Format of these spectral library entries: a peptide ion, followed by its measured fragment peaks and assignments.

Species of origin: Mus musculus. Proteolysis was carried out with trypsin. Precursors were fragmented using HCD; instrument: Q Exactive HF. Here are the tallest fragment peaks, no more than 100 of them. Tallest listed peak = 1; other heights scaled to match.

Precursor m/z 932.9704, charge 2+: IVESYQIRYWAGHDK
103.658[0.18]
103.666[0.09]
103.714[0.23]
103.770[0.11]
110.071[0.54] immonium H
129.102[0.13] y1-H2O
130.086[0.09] y1-NH3
138.055[0.07]
141.539[0.05]
147.113[0.15] y1
167.092[0.12] GH-CO internal
185.165[1.00] a2
195.087[0.13] GH internal
211.144[0.12]
213.160[0.74] b2
218.118[0.05]
218.154[0.18]
218.178[0.35]
218.201[0.17]
218.229[0.05]
218.263[0.05]
229.119[0.05] VE internal
251.103[0.06] SY internal
253.092[0.27] HD internal
262.139[0.49] y2
292.131[0.05] YQ internal
301.307[0.27]
301.357[0.10]
301.367[0.10]
310.114[0.20] GHD internal
328.123[0.05]
342.201[0.16] b3
345.576[0.05]
358.206[0.16]
381.148[0.07] AGHD internal
399.200[0.43] y3
411.226[0.13] b4-H2O
421.182[0.15]
429.234[0.12] b4
438.270[0.07]
456.219[0.62] y4
488.312[0.09]
527.257[0.49] y5
574.285[0.07] b5-H2O
583.326[0.12]
610.321[0.06]
713.335[0.17] y6
718.849[0.08] y11 2+
719.358[0.12]
753.843[0.24]
762.371[0.55] y12 2+
788.410[0.23]
802.401[0.14] b13 2+
802.907[0.16] b13 2+ M+1
803.390[0.16]
804.378[0.09]
812.387[0.26]
818.384[0.14] y13-NH3 2+
826.895[0.53] y13 2+
851.408[0.08] b14-NH3 2+
859.917[0.51] b14 2+
868.417[0.08]
868.922[0.34]
869.410[0.29]
876.417[0.43]
881.915[0.08]
886.395[0.07]
904.420[0.07]
915.471[0.12]
923.964[0.63] precursor-H2O 2+
924.953[0.36]
989.536[0.24] b8
1019.538[0.08]
1032.491[0.25] y8
1124.588[0.09]
1126.568[0.07]
1127.545[0.11]
1129.519[0.08]
1145.584[0.18] y9
1146.602[0.12]
1152.613[0.09] b9
1186.513[0.10]
1273.645[0.22] y10
1310.687[0.14] a10
1314.587[0.07]
1338.672[0.32] b10
1377.617[0.08]
1381.727[0.15] a11
1409.708[0.45] b11
1436.705[0.12] y11
1466.745[0.47] b12
1506.688[0.16]
1507.660[0.10]
1523.740[0.18] y12
1603.792[0.20] b13
1604.819[0.12]
1652.783[0.27] y13
P(correct): 0.99

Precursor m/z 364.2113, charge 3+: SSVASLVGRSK
101.071[0.15]
102.056[0.28]
110.072[0.57]
112.087[0.10] immonium R-NH3
120.081[0.49]
129.066[0.23]
129.102[0.72] y1-H2O
130.086[0.37] y1-NH3
131.081[0.08]
136.076[0.36]
141.102[0.11]
143.118[0.24]
147.076[0.52] a2
147.113[0.48] y1
156.077[0.08]
157.134[0.10]
159.113[0.36]
167.094[0.07]
169.057[0.06]
169.097[0.08]
169.134[0.10]
171.113[0.15]
173.129[0.27]
175.072[0.25] b2
183.150[0.09]
185.166[0.09]
187.108[0.19]
187.145[0.21]
199.181[0.07]
201.123[1.00]
215.140[0.11]
217.795[0.08]
217.833[0.39]
217.870[0.15]
218.190[0.41]
218.211[0.15]
218.243[0.08]
229.119[0.07]
240.136[0.08] SVA-H2O internal
244.165[0.21]
246.181[0.09]
251.150[0.08]
254.150[0.12] ASL-H2O internal
256.129[0.17] b3-H2O
258.145[0.11] SVA internal
260.197[0.07]
272.162[0.08] ASL internal
288.099[0.08]
301.315[0.28]
308.170[0.20]
324.183[0.08]
326.207[0.39]
330.214[0.23] y6 2+
344.877[0.09]
345.687[0.08]
356.144[0.15]
368.216[0.47]
373.731[0.27] y7 2+
388.228[0.06]
394.227[0.31]
403.237[0.07]
409.249[0.28] y8 2+
423.258[0.22]
423.751[0.75]
432.264[0.83]
446.760[0.09]
447.267[0.71] y4
458.783[0.10] y9 2+
480.297[0.16]
482.272[0.53]
488.806[0.22]
546.337[0.88] y5
593.351[0.08]
615.334[0.41]
618.362[0.09]
630.352[0.08]
659.417[0.24] y6
746.453[0.43] y7
747.448[0.10]
775.685[0.08]
777.391[0.10]
817.490[0.19] y8
1009.372[0.07]
P(correct): 0.99

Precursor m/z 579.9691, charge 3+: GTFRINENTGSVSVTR
102.055[0.10] immonium E
110.072[0.05]
113.071[0.08]
120.081[0.15] immonium F
129.102[0.21]
130.087[0.07]
131.081[0.10] a2
136.076[0.05]
147.113[0.12]
159.077[0.12] b2
159.113[0.08] SV-CO internal
175.120[0.12] y1
187.108[0.06] SV internal
198.088[0.03] NT-H2O internal
201.123[0.11] VT internal
211.072[0.04]
216.098[0.06] NT internal
216.199[0.03]
216.228[0.05]
216.254[0.19]
216.290[0.18]
216.318[0.05]
226.083[0.04] NE-H2O internal
226.119[0.04]
228.098[0.05]
240.135[0.05]
244.094[0.09] NE internal
259.140[0.08] y2-NH3
276.167[0.08] y2
301.302[0.07]
301.345[0.08]
315.682[0.04] y6-H2O 2+
317.219[0.04]
375.235[0.13] y3
383.198[0.04]
394.717[0.04] y8-H2O 2+
418.245[0.06]
429.227[0.03]
452.235[0.04] y9-NH3 2+
457.725[0.03] b8-H2O 2+
462.266[1.00] y4
466.274[0.03]
472.245[0.03]
472.574[0.09]
477.232[0.04]
485.744[0.04]
499.741[0.03]
508.251[0.03] b9-H2O 2+
508.751[0.04] b9-H2O 2+ M+1
514.253[0.06]
517.258[0.04] b9 2+
517.760[0.04] b9 2+ M+1
522.762[0.04]
523.265[0.04]
528.255[0.05]
531.295[0.03]
549.255[0.04]
561.336[0.34] y5
562.350[0.09]
562.616[0.04]
568.292[0.03]
570.835[0.03]
571.822[0.07]
574.323[0.05]
575.329[0.12] b5
630.352[0.03] y6-H2O
648.369[0.37] y6
659.830[0.05]
660.340[0.08]
687.391[0.08]
689.371[0.16] b6
705.389[0.72] y7
708.360[0.08] y13-NH3 2+
729.375[0.03]
730.387[0.05]
731.368[0.05]
742.387[0.03]
758.449[0.07]
781.410[0.04] y14-H2O 2+
781.905[0.11] y14-NH3 2+
788.423[0.04] y8-H2O
790.420[0.16] y14 2+
806.438[0.17] y8
818.417[0.28] b7
819.410[0.09]
829.480[0.05]
835.459[0.05]
902.509[0.10]
903.490[0.03]
904.468[0.04] a8
915.434[0.04] b8-NH3
920.481[0.03] y9
930.530[0.06]
932.453[0.25] b8
972.488[0.03]
1005.519[0.03]
1031.555[0.10]
1142.527[0.04]
1159.546[0.07] b11-H2O
1160.535[0.06] b11-NH3
P(correct): 0.99

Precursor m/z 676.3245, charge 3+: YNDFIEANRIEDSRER
101.071[0.04]
102.055[0.05] immonium E
110.072[0.16]
112.087[0.03] immonium R-NH3
119.050[0.03]
120.081[0.07] immonium F
129.102[0.16]
130.087[0.06]
136.076[1.00] immonium Y
147.113[0.14]
157.133[0.03]
175.119[0.18] y1
185.163[0.03]
197.128[0.05]
201.123[0.04]
215.139[0.07]
217.326[0.03]
217.346[0.39]
225.124[0.03]
230.076[0.04] ND internal
233.092[0.15]
234.145[0.04]
250.119[0.05] a2
261.087[0.08] b2-NH3
274.151[0.52] y4 2+
275.174[0.03]
278.114[0.18] b2
301.311[0.09]
301.353[0.05]
331.664[0.07] y5 2+
391.194[0.04]
393.141[0.24] b3
432.256[0.03]
487.262[0.03]
495.185[0.07]
505.279[0.05]
512.212[0.04] a4
540.205[0.03] b4
545.613[0.11] y13 3+
546.278[0.09]
547.293[0.09] y4
554.978[0.03]
583.953[0.04] y14 3+
610.287[0.03] b10-NH3 2+
614.312[0.04] y10-H2O 2+
614.810[0.07] y10-NH3 2+
616.301[0.04]
621.973[0.14] y15 3+
623.316[0.11] y10 2+
625.625[0.03]
644.826[0.03]
654.317[0.03]
657.824[0.04]
662.331[0.05] y5
664.646[0.04]
665.312[0.05]
667.370[0.12]
667.854[0.11]
668.340[0.08]
669.833[0.05]
670.328[0.09] precursor-H2O 3+
670.649[0.29] precursor-NH3 3+
678.837[0.06] y11-H2O 2+
679.328[0.13] y11-NH3 2+
687.840[0.19] y11 2+
717.339[0.03]
726.867[0.04]
735.377[0.08] y12-H2O 2+
735.874[0.13] y12-NH3 2+
740.362[0.04]
744.382[0.17] y12 2+
797.383[0.08]
799.893[0.05]
808.908[0.08] y13-H2O 2+
809.409[0.13] y13-NH3 2+
809.900[0.07]
817.913[0.19] y13 2+
828.396[0.04]
845.409[0.04]
846.396[0.07]
854.403[0.04]
857.420[0.04]
858.906[0.03]
863.409[0.03]
866.419[0.13] y14-H2O 2+
866.920[0.19] y14-NH3 2+
875.429[0.23] y14 2+
905.437[0.04]
915.423[0.08]
917.451[0.04]
920.443[0.04]
923.439[0.11] y15-H2O 2+
932.455[0.17] y15 2+
933.966[0.05]
1203.570[0.05]
1317.629[0.03]
1463.668[0.03] b12-NH3
1480.662[0.07] b12
1481.644[0.05]
1907.127[0.03]
P(correct): 0.99